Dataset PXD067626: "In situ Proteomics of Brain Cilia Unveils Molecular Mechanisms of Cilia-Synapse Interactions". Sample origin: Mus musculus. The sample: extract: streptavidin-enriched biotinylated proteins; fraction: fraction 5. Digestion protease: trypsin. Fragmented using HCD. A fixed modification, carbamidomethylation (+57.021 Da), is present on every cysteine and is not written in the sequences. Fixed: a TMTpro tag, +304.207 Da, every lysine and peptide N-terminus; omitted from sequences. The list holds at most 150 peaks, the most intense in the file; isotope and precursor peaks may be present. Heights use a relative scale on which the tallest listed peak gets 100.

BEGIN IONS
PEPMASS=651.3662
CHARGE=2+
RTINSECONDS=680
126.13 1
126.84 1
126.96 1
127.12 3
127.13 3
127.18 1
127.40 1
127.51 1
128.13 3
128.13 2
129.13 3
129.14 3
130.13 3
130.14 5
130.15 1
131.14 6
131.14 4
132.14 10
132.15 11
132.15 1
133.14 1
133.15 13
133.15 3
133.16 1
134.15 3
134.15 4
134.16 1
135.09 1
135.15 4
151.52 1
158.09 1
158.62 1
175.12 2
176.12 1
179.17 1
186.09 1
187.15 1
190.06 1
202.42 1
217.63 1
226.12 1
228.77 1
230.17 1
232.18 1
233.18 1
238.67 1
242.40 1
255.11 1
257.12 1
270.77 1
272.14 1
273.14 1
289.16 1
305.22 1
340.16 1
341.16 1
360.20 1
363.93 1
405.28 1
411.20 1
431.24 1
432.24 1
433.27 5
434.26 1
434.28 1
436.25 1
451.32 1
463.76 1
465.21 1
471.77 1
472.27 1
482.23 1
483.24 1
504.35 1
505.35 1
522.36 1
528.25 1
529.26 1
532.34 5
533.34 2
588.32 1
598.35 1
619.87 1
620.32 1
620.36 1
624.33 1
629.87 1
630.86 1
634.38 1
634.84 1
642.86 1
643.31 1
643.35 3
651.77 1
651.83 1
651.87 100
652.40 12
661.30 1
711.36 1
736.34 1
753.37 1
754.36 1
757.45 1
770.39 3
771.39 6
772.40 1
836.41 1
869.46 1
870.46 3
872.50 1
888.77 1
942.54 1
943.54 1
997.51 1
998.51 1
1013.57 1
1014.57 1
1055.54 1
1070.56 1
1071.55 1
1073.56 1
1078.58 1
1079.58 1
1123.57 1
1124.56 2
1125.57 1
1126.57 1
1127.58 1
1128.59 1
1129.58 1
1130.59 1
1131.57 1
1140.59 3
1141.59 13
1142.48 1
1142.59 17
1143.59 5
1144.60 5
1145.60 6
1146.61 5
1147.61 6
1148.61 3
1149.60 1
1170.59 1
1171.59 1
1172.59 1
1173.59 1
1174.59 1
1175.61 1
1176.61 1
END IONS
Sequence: QVPQNAANR
P(correct): 99%
Intensity explained: 34%
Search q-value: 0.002
Taxon: Mus musculus
Precursor neutral mass: 1300.718 Da
Peptide ends: one end was not made by the enzyme
Fragment matches: y1 175.12, y2 289.16, y3 360.20, y4 431.24, y7 770.39, y8 869.46, b1 433.27, b2 532.34, b4 757.45, b6 942.54, b7 1013.57, y1-NH3 158.09, y2-NH3 272.14, y5-NH3 528.25, y7-NH3 753.37, a1 405.28, a2 504.35, p-NH3^2+ 642.86, internal NAA 257.12, internal PQN 340.16, internal PQNA 411.20, internal PQNAA 482.23, whole tag 305.22, reporter 126.13, reporter 127.12, reporter 127.13, reporter 128.13, reporter 128.13, reporter 129.13, reporter 129.14, reporter 130.13, reporter 130.14, reporter 130.15, reporter 131.14, reporter 131.14, reporter 132.14, reporter 132.15, reporter 132.15, reporter 133.14, reporter 133.15, reporter 133.15, reporter 133.16, reporter 134.15, reporter 134.15, reporter 134.16, reporter 135.15, y1 iso1 176.12, y2-NH3 iso1 273.14, b1 iso1 434.28, a2 iso1 505.35, b2 iso1 533.34